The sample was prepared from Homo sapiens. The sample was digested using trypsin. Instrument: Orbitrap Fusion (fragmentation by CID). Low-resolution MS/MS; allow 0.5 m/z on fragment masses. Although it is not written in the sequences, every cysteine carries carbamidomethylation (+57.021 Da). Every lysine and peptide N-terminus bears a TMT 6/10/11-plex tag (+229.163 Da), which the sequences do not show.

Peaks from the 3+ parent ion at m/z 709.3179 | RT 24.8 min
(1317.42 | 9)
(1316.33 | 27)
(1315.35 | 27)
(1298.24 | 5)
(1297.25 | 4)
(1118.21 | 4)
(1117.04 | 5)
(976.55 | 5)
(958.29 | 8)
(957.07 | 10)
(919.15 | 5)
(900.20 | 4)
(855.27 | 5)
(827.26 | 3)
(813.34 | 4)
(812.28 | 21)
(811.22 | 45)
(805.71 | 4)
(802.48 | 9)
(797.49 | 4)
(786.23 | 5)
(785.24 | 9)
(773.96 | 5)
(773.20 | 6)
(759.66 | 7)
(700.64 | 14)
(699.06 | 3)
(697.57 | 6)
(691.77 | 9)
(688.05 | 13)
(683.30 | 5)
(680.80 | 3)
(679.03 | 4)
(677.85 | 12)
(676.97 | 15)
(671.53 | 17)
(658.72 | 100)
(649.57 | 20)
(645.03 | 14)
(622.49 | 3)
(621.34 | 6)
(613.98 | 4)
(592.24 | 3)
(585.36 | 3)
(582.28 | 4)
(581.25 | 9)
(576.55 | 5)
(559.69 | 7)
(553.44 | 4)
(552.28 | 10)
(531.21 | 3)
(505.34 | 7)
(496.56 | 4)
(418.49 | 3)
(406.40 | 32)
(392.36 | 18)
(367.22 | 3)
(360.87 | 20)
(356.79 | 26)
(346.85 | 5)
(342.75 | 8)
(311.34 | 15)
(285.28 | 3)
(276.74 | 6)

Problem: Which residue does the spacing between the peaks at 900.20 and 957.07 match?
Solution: The observed gap, 56.87, agrees with the residue mass of glycine (G), 57.02.

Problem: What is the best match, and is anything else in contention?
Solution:
1. HGQCVPTCGDGFYQDR [99%]

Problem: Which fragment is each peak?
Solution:
mz,ion
581.25,y4+
785.24,y6+
900.20,y7+
957.07,y8+
1315.35,y11+
658.72,y11++
367.22,b1+
552.28,b3+
276.74,b3++
356.79,b4++
811.22,b5+
406.40,b5++
505.34,b7++
585.36,b8++
671.53,b10++
773.20,b12++
976.55,b15++
553.44,b3+ isotope
582.28,y4+ isotope
786.23,y6+ isotope
812.28,b5+ isotope
1316.33,y11+ isotope

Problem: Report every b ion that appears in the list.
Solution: b1, b3, b4, b5, b7, b8, b10, b12 and b15.

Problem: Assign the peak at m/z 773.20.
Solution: For m/z 773.20, the assignment is b12++: the first 12 residues (HGQCVPTCGDGF), charge 2+.